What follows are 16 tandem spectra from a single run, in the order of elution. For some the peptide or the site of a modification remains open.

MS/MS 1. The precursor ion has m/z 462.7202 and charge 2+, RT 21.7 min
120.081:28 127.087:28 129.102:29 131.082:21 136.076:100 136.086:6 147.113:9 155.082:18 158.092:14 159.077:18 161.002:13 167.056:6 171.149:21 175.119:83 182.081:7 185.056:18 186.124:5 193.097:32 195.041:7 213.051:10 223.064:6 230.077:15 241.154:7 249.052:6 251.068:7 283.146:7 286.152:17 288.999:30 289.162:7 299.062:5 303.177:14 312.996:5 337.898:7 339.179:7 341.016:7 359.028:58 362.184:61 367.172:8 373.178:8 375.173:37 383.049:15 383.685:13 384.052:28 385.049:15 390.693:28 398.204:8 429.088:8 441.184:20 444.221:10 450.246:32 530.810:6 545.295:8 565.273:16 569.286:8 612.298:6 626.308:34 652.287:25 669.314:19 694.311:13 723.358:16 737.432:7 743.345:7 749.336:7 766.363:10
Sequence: TGPGK[+43.0058]CYR [outside chance, 25%] / [+43.0058]-TGPGKCYR [outside chance, 15%]
Too few site-determining ions to place the modification firmly.
Fragment ions (best match): {"immonium Y": 136.08, "y1": 175.12, "y6-NH3(2+)": 375.17, "y5-NH3": 652.29, "a2": 131.08, "y3": 441.18, "y5": 669.31, "b2": 159.08, "y1-NH3": 158.09, "y6(2+)": 383.69, "y6": 766.36, "y6-NH3": 749.34, "y4": 612.30}

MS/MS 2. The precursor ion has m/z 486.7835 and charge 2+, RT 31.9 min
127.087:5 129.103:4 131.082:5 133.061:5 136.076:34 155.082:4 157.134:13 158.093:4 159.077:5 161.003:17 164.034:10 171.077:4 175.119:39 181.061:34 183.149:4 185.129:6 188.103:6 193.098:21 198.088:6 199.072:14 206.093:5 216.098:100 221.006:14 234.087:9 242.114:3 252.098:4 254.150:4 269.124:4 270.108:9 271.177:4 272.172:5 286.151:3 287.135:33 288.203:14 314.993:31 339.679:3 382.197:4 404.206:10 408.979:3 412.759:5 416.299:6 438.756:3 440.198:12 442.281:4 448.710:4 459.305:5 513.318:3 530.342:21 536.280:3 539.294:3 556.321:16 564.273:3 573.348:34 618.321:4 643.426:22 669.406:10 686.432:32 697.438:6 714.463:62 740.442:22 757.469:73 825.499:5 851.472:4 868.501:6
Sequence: SQALNK(+43.01)LR [probable, 90%]
Modified residues: carbamylation on K6
Cleavages seen: 6 of 7
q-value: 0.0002
Order not shown by the fragments: S1-Q2
Fragment ions: {"b2": 216.10, "y6": 757.47, "y1": 175.12, "y4": 573.35, "b3": 287.14, "y5": 686.43, "y6-NH3": 740.44, "y4-NH3": 556.32, "b2-NH3": 199.07, "y2": 288.20, "internal AL-CO": 157.13, "y5-NH3": 669.41, "b3-NH3": 270.11, "internal AL": 185.13, "b2-H2O": 198.09, "a2": 188.10, "y7-NH3": 868.50, "y3": 459.31, "b3-H2O": 269.12, "y3-NH3": 442.28, "y1-NH3": 158.09, "y2-NH3": 271.18, "internal NK(+43.01)": 286.15}

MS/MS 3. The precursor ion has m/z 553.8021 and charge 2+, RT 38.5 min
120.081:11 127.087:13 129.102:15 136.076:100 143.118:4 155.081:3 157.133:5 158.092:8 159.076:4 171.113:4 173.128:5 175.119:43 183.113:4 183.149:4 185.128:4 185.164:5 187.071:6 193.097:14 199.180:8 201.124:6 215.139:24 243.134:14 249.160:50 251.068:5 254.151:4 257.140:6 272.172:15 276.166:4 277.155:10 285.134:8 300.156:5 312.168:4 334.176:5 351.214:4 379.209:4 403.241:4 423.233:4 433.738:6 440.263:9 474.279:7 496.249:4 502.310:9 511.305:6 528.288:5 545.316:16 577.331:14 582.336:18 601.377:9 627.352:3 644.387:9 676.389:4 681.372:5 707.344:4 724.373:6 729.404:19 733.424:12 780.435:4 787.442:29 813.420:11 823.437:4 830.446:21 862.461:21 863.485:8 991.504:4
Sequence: LEEGVSTITR picked at isotope +2 [secure, 99%]
Modified residues: none
Cleavages seen: 7 of 9
Order not shown by the fragments: S6-I8
Fragment ions: {"y1": 175.12, "a2": 215.14, "y8": 862.46, "y5": 577.33, "b2": 243.13, "y7": 733.42, "y1-NH3": 158.09, "y9": 991.50, "y2": 276.17, "y6": 676.39}

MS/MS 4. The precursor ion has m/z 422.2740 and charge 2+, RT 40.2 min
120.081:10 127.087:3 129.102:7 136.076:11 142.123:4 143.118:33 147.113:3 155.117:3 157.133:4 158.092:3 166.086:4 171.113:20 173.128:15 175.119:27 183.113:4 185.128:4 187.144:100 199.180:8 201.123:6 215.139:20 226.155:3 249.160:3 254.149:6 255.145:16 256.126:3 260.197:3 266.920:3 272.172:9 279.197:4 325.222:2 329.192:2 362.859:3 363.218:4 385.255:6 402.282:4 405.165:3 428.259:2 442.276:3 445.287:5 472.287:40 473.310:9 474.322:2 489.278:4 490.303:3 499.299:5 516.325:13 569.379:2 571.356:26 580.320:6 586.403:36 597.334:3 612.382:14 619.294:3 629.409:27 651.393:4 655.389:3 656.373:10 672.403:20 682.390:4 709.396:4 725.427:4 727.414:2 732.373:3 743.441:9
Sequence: TILAVK(+43.01)R [probable, 90%]
Modified residues: carbamylation on K6
Cleavages seen: 4 of 6
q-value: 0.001
Order not shown by the fragments: T1-I2, V5-K6
Fragment ions: {"a2": 187.14, "y5": 629.41, "y1": 175.12, "b2": 215.14, "y5-NH3": 612.38, "y4": 516.33, "y3": 445.29, "y4-NH3": 499.30, "y1-NH3": 158.09, "y2-NH3": 329.19, "y3-NH3": 428.26}

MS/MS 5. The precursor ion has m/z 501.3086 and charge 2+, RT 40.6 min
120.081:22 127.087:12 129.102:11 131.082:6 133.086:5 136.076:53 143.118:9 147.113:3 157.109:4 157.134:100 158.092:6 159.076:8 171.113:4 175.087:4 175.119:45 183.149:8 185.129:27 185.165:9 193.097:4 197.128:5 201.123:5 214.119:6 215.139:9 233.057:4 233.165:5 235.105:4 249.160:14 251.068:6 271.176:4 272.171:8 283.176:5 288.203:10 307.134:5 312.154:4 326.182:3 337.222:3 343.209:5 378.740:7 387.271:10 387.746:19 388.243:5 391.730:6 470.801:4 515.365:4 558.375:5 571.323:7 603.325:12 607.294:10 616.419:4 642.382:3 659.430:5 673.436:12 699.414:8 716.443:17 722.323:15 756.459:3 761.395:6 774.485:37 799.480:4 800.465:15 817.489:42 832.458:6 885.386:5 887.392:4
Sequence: not identified

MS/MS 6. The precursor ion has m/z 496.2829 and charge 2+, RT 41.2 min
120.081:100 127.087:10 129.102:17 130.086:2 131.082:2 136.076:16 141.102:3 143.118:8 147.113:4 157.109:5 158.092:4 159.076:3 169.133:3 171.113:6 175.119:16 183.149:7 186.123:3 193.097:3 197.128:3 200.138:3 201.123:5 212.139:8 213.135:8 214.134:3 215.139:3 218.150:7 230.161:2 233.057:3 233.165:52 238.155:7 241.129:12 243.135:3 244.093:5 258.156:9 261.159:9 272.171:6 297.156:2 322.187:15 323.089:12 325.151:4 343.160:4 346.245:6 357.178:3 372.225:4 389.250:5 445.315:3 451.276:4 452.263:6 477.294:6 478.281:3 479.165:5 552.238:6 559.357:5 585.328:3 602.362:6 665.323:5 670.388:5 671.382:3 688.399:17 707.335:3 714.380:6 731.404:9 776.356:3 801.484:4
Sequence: (+43.01)-FLENVKAK [uncertain, 50%] / FLENVK(+43.01)AK [outside chance, 20%]
Too few site-determining ions to place the modification firmly.
Fragment ions (best match): {"immonium F": 120.08, "y6": 688.40, "y1-H2O": 129.10, "y2": 218.15, "y3": 346.25, "y2-NH3": 201.12, "y6-H2O": 670.39, "y5": 559.36, "internal ENV": 343.16, "y1": 147.11, "internal ENV-H2O": 325.15, "y7": 801.48, "y4": 445.32, "y2-H2O": 200.14, "internal LEN": 357.18, "y1-NH3": 130.09}

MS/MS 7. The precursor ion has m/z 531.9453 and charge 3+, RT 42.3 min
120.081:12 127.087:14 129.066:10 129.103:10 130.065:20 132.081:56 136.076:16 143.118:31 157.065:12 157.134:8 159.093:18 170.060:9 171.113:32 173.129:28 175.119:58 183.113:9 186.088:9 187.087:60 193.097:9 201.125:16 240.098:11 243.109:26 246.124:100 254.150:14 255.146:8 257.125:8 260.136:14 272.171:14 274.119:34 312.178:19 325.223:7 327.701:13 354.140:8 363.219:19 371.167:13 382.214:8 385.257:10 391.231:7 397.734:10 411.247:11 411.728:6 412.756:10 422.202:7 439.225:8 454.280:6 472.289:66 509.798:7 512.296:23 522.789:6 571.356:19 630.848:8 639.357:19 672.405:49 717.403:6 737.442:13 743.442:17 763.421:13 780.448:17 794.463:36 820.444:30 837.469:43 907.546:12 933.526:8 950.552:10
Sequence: unknown

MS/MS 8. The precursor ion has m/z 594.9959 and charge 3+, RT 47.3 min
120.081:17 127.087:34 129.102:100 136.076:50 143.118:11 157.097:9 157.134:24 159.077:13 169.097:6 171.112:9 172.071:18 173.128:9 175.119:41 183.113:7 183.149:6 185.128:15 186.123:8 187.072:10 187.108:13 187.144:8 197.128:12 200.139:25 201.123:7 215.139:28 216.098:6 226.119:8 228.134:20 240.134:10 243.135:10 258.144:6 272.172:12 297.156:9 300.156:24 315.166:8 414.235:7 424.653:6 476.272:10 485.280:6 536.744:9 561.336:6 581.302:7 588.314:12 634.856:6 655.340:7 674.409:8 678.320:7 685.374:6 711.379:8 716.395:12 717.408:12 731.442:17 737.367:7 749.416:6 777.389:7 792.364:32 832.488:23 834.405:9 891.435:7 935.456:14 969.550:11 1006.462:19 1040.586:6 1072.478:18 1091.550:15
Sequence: IEK(+43.01)TVEAHTGAITTLR [probable, 85%]
Modified residues: carbamylation on K3
Cleavages seen: 8 of 15
Order not shown by the fragments: I1-E2, V5-E6, G10-L15
Fragment ions: {"y1": 175.12, "a2": 215.14, "internal VEA": 300.16, "y8": 832.49, "y7": 731.44, "b10-H2O": 1091.55, "y9": 969.55, "y9-H2O(2+)": 476.27, "b2": 243.14, "y3-H2O(2+)": 186.12, "b3": 414.24, "y10": 1040.59, "b4(2+)": 258.14, "y13(2+)": 685.37, "y9(2+)": 485.28, "y12(2+)": 634.86}

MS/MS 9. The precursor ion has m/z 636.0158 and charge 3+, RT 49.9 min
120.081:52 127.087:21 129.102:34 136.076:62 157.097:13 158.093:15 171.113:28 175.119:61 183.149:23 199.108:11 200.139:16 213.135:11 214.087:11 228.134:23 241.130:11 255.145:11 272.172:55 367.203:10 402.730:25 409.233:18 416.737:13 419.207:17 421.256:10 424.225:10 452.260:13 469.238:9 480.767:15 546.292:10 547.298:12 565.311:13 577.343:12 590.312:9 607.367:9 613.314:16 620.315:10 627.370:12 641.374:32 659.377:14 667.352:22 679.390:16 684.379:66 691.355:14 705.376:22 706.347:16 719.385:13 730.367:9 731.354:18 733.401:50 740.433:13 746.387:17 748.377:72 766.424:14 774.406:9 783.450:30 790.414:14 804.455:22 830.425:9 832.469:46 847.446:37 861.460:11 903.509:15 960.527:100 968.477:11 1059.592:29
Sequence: IGLHSGPAVAGVVGTK(+43.01)M(+15.99)PR [probable, 90%]
Modified residues: carbamylation on K16 and oxidation on M17
Cleavages seen: 14 of 18
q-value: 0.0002
Order not shown by the fragments: I1-G2, L3-H4, S5-G6, P7-A8
Fragment ions: {"b11": 960.53, "y6": 748.38, "y6-CH4SO": 684.38, "y1": 175.12, "y2": 272.17, "b8": 733.40, "b9": 832.47, "y7": 847.45, "internal GV-CO": 129.10, "y7-CH4SO": 783.45, "b12": 1059.59, "b2": 171.11, "internal VAG": 228.13, "y6-NH3": 731.35, "y3": 419.21, "b11(2+)": 480.77, "b10": 903.51, "y1-NH3": 158.09, "y5": 691.36, "internal GV": 157.10, "b10(2+)": 452.26, "b9(2+)": 416.74, "b6": 565.31, "b6-H2O": 547.30, "y2-NH3": 255.15, "b4": 421.26, "b8(2+)": 367.20, "y7(2+)": 424.23, "y7-NH3": 830.43, "y6-H2O": 730.37, "y4": 590.31}

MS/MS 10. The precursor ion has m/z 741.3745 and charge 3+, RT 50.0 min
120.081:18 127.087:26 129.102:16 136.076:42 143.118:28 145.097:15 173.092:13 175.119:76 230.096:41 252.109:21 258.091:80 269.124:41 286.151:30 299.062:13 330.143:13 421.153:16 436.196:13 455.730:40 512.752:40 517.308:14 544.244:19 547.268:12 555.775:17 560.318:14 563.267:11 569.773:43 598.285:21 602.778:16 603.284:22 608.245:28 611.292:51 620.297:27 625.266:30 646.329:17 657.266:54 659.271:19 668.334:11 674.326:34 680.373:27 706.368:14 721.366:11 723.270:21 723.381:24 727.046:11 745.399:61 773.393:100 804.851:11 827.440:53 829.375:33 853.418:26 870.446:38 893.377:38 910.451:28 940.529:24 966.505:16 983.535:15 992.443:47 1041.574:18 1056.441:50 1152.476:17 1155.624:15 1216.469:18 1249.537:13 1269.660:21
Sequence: ERPGYAVHNNTLFYVK(+43.01)DR [probable, 85%]
Modified residues: carbamylation on K16
Cleavages seen: 12 of 17
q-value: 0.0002
Order not shown by the fragments: E1-R2, P3-Y5, V15-D17
Fragment ions: {"b7": 773.39, "y1": 175.12, "a7": 745.40, "b11-H2O(2+)": 611.29, "b10(2+)": 569.77, "immonium Y": 136.08, "b2-NH3": 269.12, "b8(2+)": 455.73, "b9(2+)": 512.75, "y6": 870.45, "b6": 674.33, "b2": 286.15, "b8": 910.45, "b11(2+)": 620.30, "y6-NH3": 853.42, "y5": 723.38, "b5": 603.28, "internal HN": 252.11, "immonium F": 120.08, "a6": 646.33, "y7-NH3": 966.51, "y7": 983.54, "y4": 560.32, "internal NNT": 330.14}

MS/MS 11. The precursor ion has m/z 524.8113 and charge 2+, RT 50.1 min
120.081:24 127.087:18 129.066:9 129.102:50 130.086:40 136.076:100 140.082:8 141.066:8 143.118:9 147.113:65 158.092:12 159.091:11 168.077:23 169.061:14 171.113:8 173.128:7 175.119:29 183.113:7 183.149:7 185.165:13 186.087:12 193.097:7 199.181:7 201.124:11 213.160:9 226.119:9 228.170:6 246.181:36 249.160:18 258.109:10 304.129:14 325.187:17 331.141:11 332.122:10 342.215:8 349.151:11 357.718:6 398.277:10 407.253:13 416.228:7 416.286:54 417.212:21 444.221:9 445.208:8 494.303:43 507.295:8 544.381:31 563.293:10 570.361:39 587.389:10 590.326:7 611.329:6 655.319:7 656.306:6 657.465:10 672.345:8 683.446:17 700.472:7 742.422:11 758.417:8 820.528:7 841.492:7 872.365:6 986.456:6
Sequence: QGYIK(+43.01)GLVK [probable, 90%]
Modified residues: carbamylation on K5
Cleavages seen: 6 of 8
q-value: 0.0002
Order not shown by the fragments: Q1-G2, G6-L7
Fragment ions: {"immonium Y": 136.08, "y1": 147.11, "y4": 416.29, "y1-H2O": 129.10, "y1-NH3": 130.09, "y5-NH3": 570.36, "y2": 246.18, "b2-H2O": 168.08, "y6-NH3": 683.45, "b2-NH3": 169.06, "internal LV-CO": 185.17, "b2": 186.09, "a2": 158.09, "b3-H2O": 331.14, "b3": 349.15, "y4-H2O": 398.28, "y5": 587.39, "b3-NH3": 332.12, "b4-H2O": 444.22, "internal GL-CO": 143.12, "internal LV": 213.16, "b6-H2O": 672.35, "internal IK(+43.01)G": 342.22, "b4-NH3": 445.21, "internal GL": 171.11, "y6": 700.47, "y2-H2O": 228.17}

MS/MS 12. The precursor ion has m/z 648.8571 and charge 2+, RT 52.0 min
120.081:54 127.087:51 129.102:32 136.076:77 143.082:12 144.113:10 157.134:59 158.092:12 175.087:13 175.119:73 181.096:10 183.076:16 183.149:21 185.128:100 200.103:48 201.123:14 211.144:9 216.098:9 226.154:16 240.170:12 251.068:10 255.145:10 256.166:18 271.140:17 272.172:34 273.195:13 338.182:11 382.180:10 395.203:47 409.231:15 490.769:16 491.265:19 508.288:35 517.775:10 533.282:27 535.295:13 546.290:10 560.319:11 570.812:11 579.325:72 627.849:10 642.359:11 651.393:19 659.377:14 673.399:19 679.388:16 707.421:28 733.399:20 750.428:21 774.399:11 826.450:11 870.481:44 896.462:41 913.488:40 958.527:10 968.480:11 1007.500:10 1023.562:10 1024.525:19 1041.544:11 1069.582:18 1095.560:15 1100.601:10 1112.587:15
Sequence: LAAQYK(+43.01)ALGYR [probable, 90%]
Modified residues: carbamylation on K6
Cleavages seen: 9 of 10
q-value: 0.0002
Order not shown by the fragments: L1-A2
Fragment ions: {"b2": 185.13, "immonium Y": 136.08, "y1": 175.12, "y5": 579.33, "a2": 157.13, "internal AQ": 200.10, "y3": 395.20, "y7-NH3": 896.46, "y7": 913.49, "y4": 508.29, "y6": 750.43, "y6-NH3": 733.40, "y8-NH3": 1024.53, "y4-NH3": 491.27, "b3": 256.17, "internal AAQ": 271.14, "y9": 1112.59, "y9-NH3": 1095.56, "y1-NH3": 158.09, "internal AA": 143.08, "y8": 1041.54, "y2": 338.18}

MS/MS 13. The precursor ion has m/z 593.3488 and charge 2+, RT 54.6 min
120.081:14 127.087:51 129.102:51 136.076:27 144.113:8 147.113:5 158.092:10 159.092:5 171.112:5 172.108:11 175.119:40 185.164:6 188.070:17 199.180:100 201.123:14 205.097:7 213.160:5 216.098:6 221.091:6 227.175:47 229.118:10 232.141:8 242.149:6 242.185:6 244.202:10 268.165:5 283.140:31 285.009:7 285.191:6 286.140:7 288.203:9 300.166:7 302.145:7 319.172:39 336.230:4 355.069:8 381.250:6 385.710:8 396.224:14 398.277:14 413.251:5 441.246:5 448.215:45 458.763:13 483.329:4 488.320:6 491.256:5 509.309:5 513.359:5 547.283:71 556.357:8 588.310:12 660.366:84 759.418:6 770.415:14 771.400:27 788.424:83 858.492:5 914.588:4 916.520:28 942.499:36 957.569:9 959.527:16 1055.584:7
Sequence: LLK(+43.01)QLVESGR [probable, 90%]
Modified residues: carbamylation on K3
Cleavages seen: 8 of 9
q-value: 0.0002
Order not shown by the fragments: none
Fragment ions: {"a2": 199.18, "y6": 660.37, "y7": 788.42, "y5": 547.28, "b2": 227.18, "y4": 448.22, "y1": 175.12, "y3": 319.17, "y8-NH3": 942.50, "y7-NH3": 771.40, "y8": 959.53, "b3": 398.28, "internal VE-CO": 201.12, "y7-H2O": 770.42, "y1-NH3": 158.09, "internal VE": 229.12, "y7-H2O(2+)": 385.71, "y2": 232.14, "internal K(+43.01)Q": 300.17, "y3-NH3": 302.15, "y9-NH3": 1055.58, "internal LK(+43.01)": 285.19, "internal LV-CO": 185.16, "b3-NH3": 381.25, "internal QL": 242.15, "internal LV": 213.16, "internal LK(+43.01)Q": 413.25, "b4-NH3": 509.31}

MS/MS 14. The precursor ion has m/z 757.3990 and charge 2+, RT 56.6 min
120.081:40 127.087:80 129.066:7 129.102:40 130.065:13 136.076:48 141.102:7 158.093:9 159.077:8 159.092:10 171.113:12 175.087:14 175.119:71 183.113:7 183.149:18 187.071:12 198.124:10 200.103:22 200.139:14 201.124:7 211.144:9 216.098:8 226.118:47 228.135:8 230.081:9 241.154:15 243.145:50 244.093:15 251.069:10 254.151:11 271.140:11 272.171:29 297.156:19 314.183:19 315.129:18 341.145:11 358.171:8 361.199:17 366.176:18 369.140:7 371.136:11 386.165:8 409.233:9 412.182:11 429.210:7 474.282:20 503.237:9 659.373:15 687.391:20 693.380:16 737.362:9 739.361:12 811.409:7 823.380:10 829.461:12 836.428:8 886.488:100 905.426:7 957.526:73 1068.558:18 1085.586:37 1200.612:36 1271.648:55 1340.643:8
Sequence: AK(+43.01)ADQAGAANVLWR [favoured, 80%] / (+43.01)-AKADQAGAANVLWR [outside chance, 10%]
Too few site-determining ions to place the modification firmly.
Fragment ions (best match): {"y8": 886.49, "y9": 957.53, "y1": 175.12, "y12": 1271.65, "b2": 243.15, "b2-NH3": 226.12, "y10": 1085.59, "y11": 1200.61, "internal QA": 200.10, "y3": 474.28, "y5": 687.39, "b3-NH3": 297.16, "b3": 314.18, "y10-NH3": 1068.56, "internal ADQ": 315.13, "y2": 361.20, "internal DQ": 244.09, "internal AD": 187.07, "y7": 829.46, "b4-NH3": 412.18, "internal AGAA": 271.14, "immonium W": 159.09, "y1-NH3": 158.09, "internal AD-CO": 159.08, "internal DQ-CO": 216.10, "internal K(+43.01)AD": 358.17, "internal ADQA": 386.17, "internal AG": 129.07, "b4": 429.21}

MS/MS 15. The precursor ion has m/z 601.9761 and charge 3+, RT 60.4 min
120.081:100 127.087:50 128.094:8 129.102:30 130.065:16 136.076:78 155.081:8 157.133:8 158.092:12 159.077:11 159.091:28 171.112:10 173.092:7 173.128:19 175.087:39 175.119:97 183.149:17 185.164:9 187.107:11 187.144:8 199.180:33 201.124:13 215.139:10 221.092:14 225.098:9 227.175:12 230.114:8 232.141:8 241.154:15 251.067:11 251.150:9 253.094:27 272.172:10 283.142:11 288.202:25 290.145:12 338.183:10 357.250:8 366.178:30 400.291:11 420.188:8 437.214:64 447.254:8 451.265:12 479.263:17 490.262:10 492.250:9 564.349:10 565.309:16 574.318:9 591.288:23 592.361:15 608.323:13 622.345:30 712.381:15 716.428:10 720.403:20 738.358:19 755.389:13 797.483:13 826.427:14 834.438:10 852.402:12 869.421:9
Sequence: LLDHLQNTNFK(+43.01)FDR [probable, 90%]
Modified residues: carbamylation on K11
Cleavages seen: 10 of 13
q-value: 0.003
Order not shown by the fragments: D3-H4, L5-Q6
Fragment ions: {"immonium F": 120.08, "y1": 175.12, "y3": 437.21, "a2": 199.18, "internal LDH": 366.18, "y4-NH3": 591.29, "b6": 720.40, "y5-NH3": 738.36, "b4": 479.26, "y4": 608.32, "y5": 755.39, "a4": 451.27, "y6-NH3": 852.40, "y2": 290.15, "y1-NH3": 158.09, "b2": 227.18, "b7": 834.44, "y6": 869.42, "y3-NH3": 420.19}

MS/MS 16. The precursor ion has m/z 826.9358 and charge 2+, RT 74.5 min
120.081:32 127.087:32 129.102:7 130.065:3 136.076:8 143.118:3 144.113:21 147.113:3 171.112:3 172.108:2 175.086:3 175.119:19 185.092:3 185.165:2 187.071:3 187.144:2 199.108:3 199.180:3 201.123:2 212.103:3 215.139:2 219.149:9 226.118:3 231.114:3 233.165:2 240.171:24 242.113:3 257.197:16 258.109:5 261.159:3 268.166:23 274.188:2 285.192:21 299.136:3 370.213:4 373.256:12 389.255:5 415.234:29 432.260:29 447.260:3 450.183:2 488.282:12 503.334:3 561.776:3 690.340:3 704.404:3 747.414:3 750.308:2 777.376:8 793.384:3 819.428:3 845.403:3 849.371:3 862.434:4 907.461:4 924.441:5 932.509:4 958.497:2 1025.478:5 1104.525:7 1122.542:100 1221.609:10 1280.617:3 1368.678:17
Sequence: K(+43.01)LFVPTFSSDDVVR [probable, 85%]
Modified residues: carbamylation on K1
Cleavages seen: 10 of 13
Order not shown by the fragments: K1-L2, P5-T6, S9-D10
Fragment ions: {"y10": 1122.54, "immonium F": 120.08, "b3": 432.26, "b3-NH3": 415.23, "b2-NH3": 268.17, "b2": 285.19, "a1": 144.11, "y1": 175.12, "y12": 1368.68, "a2": 257.20, "y4": 488.28, "y3": 373.26, "y11": 1221.61, "y7": 777.38, "y10-H2O": 1104.53, "y8": 924.44, "internal PT-CO": 171.11, "internal LF": 261.16, "internal PT": 199.11, "y10(2+)": 561.78, "b11": 1280.62, "y6": 690.34, "internal LF-CO": 233.17, "y2": 274.19}

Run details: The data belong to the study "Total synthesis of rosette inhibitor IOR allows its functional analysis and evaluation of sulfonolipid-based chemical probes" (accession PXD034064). Photoaffinity probe (7.5 µM) labelling with UV crosslinking, then click chemistry to biotin-TAMRA. Streptavidin enrichment with on-bead trypsin/Lys-C digestion, or in-gel digestion. Nano-LC on a 50 cm C18 column, DDA on Q Exactive Plus/HF. Enzymatic digestion was performed using trypsin.